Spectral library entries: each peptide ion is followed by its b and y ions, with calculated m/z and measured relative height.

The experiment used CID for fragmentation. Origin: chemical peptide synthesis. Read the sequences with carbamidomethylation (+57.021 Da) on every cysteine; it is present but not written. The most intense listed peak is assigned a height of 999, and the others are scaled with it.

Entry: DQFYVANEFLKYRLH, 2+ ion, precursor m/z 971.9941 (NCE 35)
391.161	225	b3
425.262	200	y3
554.225	125	b4
588.325	475	y4
610.333	25	y9++
645.851	75	y10++
653.293	100	b5
695.385	100	y11++
716.420	487	y5
724.330	75	b6
776.917	212	y12++
829.504	350	y6
838.373	687	b7
850.451	412	y13++
894.459	612	b14++
914.481	887	y14++
976.573	237	y7
1105.615	225	y8
1114.484	62	b9
1219.658	500	y9
1227.568	87	b10
1290.695	999	y10
1355.663	25	b11
1389.764	375	y11
1518.726	175	b12
1552.827	112	y12
1674.828	100	b13
1699.896	37	y13
1787.911	137	b14

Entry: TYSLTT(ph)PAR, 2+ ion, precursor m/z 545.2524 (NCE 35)
175.119	80	y1
246.156	40	y2
265.118	320	b2
313.139	10	y5++
343.209	220	y3
352.150	70	b3
369.681	10	y6++
413.197	50	y7++
465.234	70	b4
494.729	60	y8++
524.223	170	y4
566.282	40	b5
625.271	310	y5
738.355	150	y6
747.296	20	b6
825.387	999	y7
915.386	20	b8

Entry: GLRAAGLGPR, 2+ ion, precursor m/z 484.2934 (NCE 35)
171.113	65	b2
175.119	115	y1
272.172	65	y2
285.672	16	y6++
327.214	262	b3
329.193	213	y3
397.238	33	b9++
398.251	49	b4
399.241	147	y8++
442.277	82	y4
455.783	98	y9++
469.288	147	b5
499.299	344	y5
526.310	82	b6
570.336	459	y6
639.394	475	b7
641.373	999	y7
696.415	639	b8
793.468	115	b9

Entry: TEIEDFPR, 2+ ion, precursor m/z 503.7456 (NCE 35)
231.098	500	b2
272.172	90	y2
344.182	120	b3
388.701	120	y6++
419.240	120	y3
453.222	10	y7++
473.224	80	b4
534.267	150	y4
588.251	80	b5
663.310	400	y5
735.320	40	b6
776.394	999	y6

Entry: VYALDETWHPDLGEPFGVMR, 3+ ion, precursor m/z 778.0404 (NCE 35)
263.139	50	b2
334.176	50	b3
353.689	30	y6++
447.260	20	b4
462.249	10	y4
558.261	20	b9++
562.287	20	b5
606.788	20	b10++
609.318	60	y5
664.301	30	b11++
677.832	60	y12++
691.330	60	b6
706.370	100	y6
720.843	40	b12++
749.354	70	b13++
770.872	10	y13++
792.377	20	b7
813.875	40	b14++
821.396	50	y14++
835.413	20	y7
885.917	130	y15++
892.435	30	y8
935.936	20	b16++
943.431	400	y16++
978.457	20	b8
999.973	350	y17++
1005.519	10	y9
1013.981	20	b18++
1035.491	999	y18++
1079.501	20	b19++
1115.516	30	b9
1117.023	40	y19++
1120.546	40	y10
1217.598	30	y11

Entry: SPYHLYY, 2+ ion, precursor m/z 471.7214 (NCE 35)
182.081	529	y1
185.092	40	b2
299.653	10	b5++
345.145	180	y2
381.184	220	b6++
428.205	190	y6++
458.229	60	y3
485.214	50	b4
595.287	20	y4
598.298	230	b5
758.351	100	y5
761.362	999	b6
855.404	10	y6

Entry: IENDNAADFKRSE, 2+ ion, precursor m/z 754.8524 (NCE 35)
243.134	30	b2
357.177	30	b3
391.194	210	y3
426.714	30	y7++
462.233	10	y8++
472.204	120	b4
519.289	400	y4
559.759	10	b10++
576.768	90	y10++
586.247	30	b5
633.789	999	y11++
637.810	110	b11++
657.284	70	b6
666.357	679	y5
681.326	160	b12++
698.310	320	y12++
728.321	80	b7
781.384	320	y6
843.348	130	b8
852.421	360	y7
923.458	190	y8
990.416	40	b9
1037.501	420	y9
1118.511	30	b10
1152.528	90	y10
1266.571	150	y11
1361.644	10	b12

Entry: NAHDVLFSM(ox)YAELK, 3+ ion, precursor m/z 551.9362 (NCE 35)
260.197	312	y2
312.174	83	y5++
325.666	125	b6++
385.691	291	y6++
389.239	312	y3
399.201	333	b7++
429.207	999	y7++
438.173	42	b4
442.717	270	b8++
460.277	437	y4
502.742	853	y8++
516.234	395	b9++
537.242	333	b5
559.284	62	y9++
597.766	500	b10++
623.340	520	y5
633.285	583	b11++
650.326	687	b6
666.331	62	y11++
697.806	833	b12++
734.861	42	y12++
754.348	708	b13++
770.375	250	y6
797.394	500	b7
857.407	500	y7
884.426	83	b8
1004.476	166	y8
1031.462	62	b9

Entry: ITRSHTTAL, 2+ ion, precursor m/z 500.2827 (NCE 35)
203.139	70	y2
298.169	10	b5++
304.187	40	y3
348.693	70	b6++
371.240	30	b3
399.217	450	b7++
405.234	60	y4
434.735	999	b8++
443.741	220	y8++
458.272	30	b4
542.293	10	y5
595.331	210	b5
629.325	20	y6
696.379	110	b6
785.426	30	y7
797.426	50	b7
868.464	20	b8
886.474	20	y8

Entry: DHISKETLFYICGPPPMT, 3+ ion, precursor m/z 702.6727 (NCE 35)
348.159	55	y3
366.177	28	b3
445.212	111	y4
453.209	28	b4
462.743	83	b8++
536.277	222	b9++
542.264	111	y5
581.304	278	b5
599.286	166	y6
617.809	500	b10++
674.351	999	b11++
710.347	55	b6
754.366	694	b12++
759.316	166	y7
782.877	694	b13++
831.403	250	b14++
870.920	111	y15++
872.400	278	y8
879.930	472	b15++
924.479	28	b8
927.462	28	y16++
928.456	139	b16++
993.976	638	b17++
995.992	111	y17++
1035.464	28	y9
1071.547	83	b9

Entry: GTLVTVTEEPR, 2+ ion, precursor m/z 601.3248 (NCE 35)
272.160	430	b3
371.229	280	b4
401.214	290	y3
472.277	160	b5
522.290	150	y9++
530.257	330	y4
571.345	380	b6
572.814	80	y10++
631.305	869	y5
672.393	120	b7
730.373	360	y6
801.435	130	b8
831.421	999	y7
930.489	420	y8
1043.573	20	y9

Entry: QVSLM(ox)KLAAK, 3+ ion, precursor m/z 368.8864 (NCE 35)
147.113	79	y1
201.639	53	y4++
218.150	26	y2
228.134	26	b2
265.687	79	y5++
289.187	237	y3
339.204	315	y6++
395.746	210	y7++
402.271	158	y4
439.262	999	y8++
479.773	263	b9++
488.797	53	y9++
530.366	53	y5

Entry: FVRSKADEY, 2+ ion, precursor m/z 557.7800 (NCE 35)
182.081	110	y1
245.642	140	b4++
247.144	320	b2
309.690	30	b5++
311.124	60	y2
345.208	80	b6++
356.661	40	y6++
403.245	899	b3
426.151	90	y3
434.712	50	y7++
467.243	819	b8++
484.246	110	y8++
490.277	80	b4
497.188	30	y4
618.372	470	b5
625.283	30	y5
689.409	440	b6
712.315	110	y6
804.436	999	b7
868.416	170	y7
933.479	130	b8
967.484	20	y8